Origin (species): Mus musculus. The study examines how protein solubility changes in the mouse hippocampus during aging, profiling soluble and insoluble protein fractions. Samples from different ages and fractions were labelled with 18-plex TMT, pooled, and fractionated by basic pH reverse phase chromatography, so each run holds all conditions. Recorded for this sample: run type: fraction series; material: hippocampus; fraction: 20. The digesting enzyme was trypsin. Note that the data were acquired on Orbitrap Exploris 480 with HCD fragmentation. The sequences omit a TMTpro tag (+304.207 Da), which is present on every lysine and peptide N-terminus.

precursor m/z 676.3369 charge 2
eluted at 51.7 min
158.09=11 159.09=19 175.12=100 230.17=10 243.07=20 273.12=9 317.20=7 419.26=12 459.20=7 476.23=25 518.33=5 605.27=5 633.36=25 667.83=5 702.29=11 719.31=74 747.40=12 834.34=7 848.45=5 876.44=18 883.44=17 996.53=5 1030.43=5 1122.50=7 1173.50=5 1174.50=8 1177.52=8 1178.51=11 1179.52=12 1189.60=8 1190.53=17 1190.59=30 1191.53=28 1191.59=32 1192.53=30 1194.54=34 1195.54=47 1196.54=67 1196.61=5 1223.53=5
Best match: NVDNEWDR (99%)
PTMs: only the fixed ones
Elemental formula: C51[13C]7H87N15[15N]2O20
Monoisotopic mass: 1350.6489 Da
Explained intensity: 46%
Cleavages seen: 6 of 7
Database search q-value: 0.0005
Protein: YLP motif-containing protein 1 (Ylpm1, D3YWX2)
Position in protein: 1298-1305
Measured neutral mass: 1350.659 Da
Order not shown by the fragments: W6-D7
Peaks accounted for:
158.09=11 [y1-NH3] 159.09=19 [Imm-W] 175.12=100 [y1] 230.17=10 [n/a] 243.07=20 [n/a] 273.12=9 [y2-NH3] 317.20=7 [n/a] 419.26=12 [b1] 459.20=7 [y3-NH3] 476.23=25 [y3] 518.33=5 [b2] 605.27=5 [y4] 633.36=25 [b3] 667.83=5 [parent-NH3(2+)] 702.29=11 [y5-NH3] 719.31=74 [y5] 747.40=12 [b4] 834.34=7 [y6] 848.45=5 [a5] 876.44=18 [b5] 883.44=17 [n/a] 996.53=5 [n/a] 1030.43=5 [n/a] 1122.50=7 [n/a] 1173.50=5 [n/a] 1174.50=8 [n/a] 1177.52=8 [n/a] 1178.51=11 [n/a] 1179.52=12 [n/a] 1189.60=8 [n/a] 1190.53=17 [n/a] 1190.59=30 [n/a] 1191.53=28 [n/a] 1191.59=32 [n/a] 1192.53=30 [n/a] 1194.54=34 [n/a] 1195.54=47 [n/a] 1196.54=67 [n/a] 1196.61=5 [n/a] 1223.53=5 [n/a]